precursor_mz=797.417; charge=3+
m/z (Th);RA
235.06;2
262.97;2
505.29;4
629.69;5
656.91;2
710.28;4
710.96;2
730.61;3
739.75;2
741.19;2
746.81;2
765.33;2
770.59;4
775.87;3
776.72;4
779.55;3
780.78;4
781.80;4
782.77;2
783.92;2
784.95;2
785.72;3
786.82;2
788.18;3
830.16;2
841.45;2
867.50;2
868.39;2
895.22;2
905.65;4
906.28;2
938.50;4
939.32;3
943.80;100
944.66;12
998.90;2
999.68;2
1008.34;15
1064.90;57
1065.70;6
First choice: YVLEPDLTFRPDGSLTSGPVAR
Probability correct: 90%
Alternatives: none
Calculated mass: 2389.2278 Da; Intensity explained: 64%; Backbone bonds with an ion: 6 of 21; Residues whose order the peaks leave open: Y1-V2, D6-T8, R10-R22
Assignments: 656.91 is y13^2, 730.61 is y14^2, 895.22 is y17^2, 943.80 is y18^2, 1008.34 is y19^2, 1064.90 is y20^2, 262.97 is b2, 505.29 is b4

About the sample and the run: Species: Magallana gigas. Experimental condition: material: gill mitochondria. Proteins were proteolysed with trypsin. Method used for fragmentation: CID. Fragments were measured at unit resolution, so match them within 0.5 m/z.